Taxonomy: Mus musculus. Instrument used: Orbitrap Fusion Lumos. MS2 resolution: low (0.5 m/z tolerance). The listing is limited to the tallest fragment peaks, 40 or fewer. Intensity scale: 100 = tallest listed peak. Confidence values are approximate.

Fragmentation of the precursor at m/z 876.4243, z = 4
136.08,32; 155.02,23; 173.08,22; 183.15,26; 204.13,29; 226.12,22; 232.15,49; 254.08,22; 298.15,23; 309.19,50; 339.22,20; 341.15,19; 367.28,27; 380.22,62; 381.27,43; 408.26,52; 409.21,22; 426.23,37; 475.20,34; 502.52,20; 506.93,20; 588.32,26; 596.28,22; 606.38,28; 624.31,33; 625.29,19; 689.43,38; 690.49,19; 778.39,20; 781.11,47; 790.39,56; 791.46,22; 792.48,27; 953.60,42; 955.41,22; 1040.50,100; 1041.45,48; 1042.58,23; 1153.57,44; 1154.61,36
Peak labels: nothing assigned
Candidate sequences: none found